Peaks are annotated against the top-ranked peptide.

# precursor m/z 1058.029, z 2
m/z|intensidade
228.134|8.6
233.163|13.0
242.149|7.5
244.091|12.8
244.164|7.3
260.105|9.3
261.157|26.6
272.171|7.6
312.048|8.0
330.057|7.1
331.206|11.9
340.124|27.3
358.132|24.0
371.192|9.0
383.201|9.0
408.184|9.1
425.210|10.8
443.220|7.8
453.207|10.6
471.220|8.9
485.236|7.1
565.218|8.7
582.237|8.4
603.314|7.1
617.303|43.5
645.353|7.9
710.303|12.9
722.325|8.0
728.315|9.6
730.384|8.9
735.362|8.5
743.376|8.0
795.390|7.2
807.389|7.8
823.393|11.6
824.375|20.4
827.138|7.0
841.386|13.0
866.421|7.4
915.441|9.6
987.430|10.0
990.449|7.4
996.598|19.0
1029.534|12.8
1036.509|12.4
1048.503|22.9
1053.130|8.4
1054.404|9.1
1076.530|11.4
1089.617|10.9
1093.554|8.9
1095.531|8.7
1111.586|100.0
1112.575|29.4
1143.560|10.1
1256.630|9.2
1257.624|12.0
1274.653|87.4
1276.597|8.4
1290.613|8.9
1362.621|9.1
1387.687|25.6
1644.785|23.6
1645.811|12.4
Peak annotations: 383.20 is y3 | 617.30 is y5 | 730.38 is y6 | 1111.59 is y10 | 1274.65 is y11 | 244.09 is b2 | 358.13 is b3 | 471.22 is b4 | 728.32 is b6 | 841.39 is b7 | 228.13 is y2-H2O | 1093.55 is y10-H2O | 1256.63 is y11-H2O | 1257.62 is y11-NH3 | 340.12 is b3-H2O | 453.21 is b4-H2O | 582.24 is b5-H2O | 710.30 is b6-H2O | 823.39 is b7-H2O | 824.38 is b7-NH3 | 987.43 is b8-NH3 | 443.22 is a4 | 242.15 is int. QI | 371.19 is int. IEQ | 485.24 is int. NIEQ
Sequences that fit: {"ENNIEQIYPVNAISFHNI": "99%"}
Modified residues: none | Elemental formula: C95H143N25O30 | Monoisotopic mass: 2114.0433 Da | Explained intensity: 52% | Protein: Mitotic checkpoint protein BUB3 (BUB3, O43684) | Residues: 228-245 | Organism: Homo sapiens | Residues the ladder does not order: E1-N2, E5-Q6, P9-A12, S14-F15, H16-I18

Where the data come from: The sample was prepared from Homo sapiens. Recorded for this sample: material: cell lysate tryptic digest; method: 1D RP UHPLC-MS/MS, 360 min gradient. Spectra were acquired by HCD fragmentation.